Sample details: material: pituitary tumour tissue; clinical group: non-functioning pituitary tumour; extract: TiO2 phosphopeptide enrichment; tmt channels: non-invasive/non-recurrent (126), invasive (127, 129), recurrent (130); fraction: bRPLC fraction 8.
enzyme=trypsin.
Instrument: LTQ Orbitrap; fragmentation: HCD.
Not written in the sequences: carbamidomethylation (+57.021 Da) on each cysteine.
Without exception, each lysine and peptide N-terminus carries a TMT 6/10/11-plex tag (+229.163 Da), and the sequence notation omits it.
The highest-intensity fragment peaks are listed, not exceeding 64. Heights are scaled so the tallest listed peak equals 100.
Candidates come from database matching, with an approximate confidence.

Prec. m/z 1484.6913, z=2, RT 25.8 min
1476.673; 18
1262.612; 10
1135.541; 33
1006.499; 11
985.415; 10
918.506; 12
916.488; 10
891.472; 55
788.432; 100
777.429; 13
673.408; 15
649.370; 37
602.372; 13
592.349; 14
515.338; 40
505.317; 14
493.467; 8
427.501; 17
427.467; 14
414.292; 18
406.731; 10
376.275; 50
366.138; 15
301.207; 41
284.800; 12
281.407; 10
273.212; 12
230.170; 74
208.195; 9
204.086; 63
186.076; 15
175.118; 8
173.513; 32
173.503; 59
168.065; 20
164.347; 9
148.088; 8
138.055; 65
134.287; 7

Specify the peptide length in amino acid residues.
A total of 24 residues.

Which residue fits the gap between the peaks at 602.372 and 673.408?
The match is alanine (A): gap 71.036, residue mass 71.037.

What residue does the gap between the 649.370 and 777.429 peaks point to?
The separation is 128.059, consistent with glutamine (Q) at residue mass 128.059.

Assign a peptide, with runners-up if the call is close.
ALTSADGASEEQSQNDEDNQGSEK
Probability: 99%

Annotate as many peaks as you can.
  376.275 y1
  505.317 y2
  592.349 y3
  649.370 y4
  777.429 y5
  891.472 y6
  1006.499 y7
  1135.541 y8
  301.207 b1
  414.292 b2
  515.338 b3
  602.372 b4
  673.408 b5
  788.432 b6
  916.488 b8
  273.212 a1
  230.170 intact tag

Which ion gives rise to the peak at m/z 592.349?
The peak at m/z 592.349 is the ion y3, which here means the last 3 residues (SEK), charge 1+.

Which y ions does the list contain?
y1, y2, y3, y4, y5, y6, y7 and y8.